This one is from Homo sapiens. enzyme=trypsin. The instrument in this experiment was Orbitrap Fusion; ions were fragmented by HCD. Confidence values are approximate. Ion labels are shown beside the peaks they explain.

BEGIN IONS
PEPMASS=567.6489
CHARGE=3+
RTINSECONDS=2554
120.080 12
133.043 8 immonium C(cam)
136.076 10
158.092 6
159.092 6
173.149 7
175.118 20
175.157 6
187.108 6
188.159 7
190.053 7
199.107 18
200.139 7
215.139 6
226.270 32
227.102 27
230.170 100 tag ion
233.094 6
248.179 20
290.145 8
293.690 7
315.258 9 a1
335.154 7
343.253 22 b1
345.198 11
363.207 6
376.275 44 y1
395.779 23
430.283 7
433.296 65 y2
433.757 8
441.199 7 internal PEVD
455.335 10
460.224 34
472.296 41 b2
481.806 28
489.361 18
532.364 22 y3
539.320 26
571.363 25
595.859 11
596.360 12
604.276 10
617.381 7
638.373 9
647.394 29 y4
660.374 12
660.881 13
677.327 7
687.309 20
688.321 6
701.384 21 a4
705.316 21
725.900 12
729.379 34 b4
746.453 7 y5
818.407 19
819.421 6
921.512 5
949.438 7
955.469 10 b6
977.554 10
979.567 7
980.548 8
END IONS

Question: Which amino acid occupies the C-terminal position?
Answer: Residue: lysine (K).

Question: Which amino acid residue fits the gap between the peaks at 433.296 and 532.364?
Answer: Spacing 99.068 -> valine (V), residue mass 99.068.

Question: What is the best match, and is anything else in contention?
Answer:
  [TMT6plex]-LEPC[Carbamidomethyl]PEVDVGK[TMT6plex] 0.99

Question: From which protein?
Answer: Oligophrenin-1 (OPHN1, O60890), residues 662 to 672.

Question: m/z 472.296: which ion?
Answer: Ion: b2. m/z: 472.296. Corresponds to the first 2 residues (LE), charge 1+.

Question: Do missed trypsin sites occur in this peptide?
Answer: It has none.

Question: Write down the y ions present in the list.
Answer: y1, y2, y3, y4 and y5.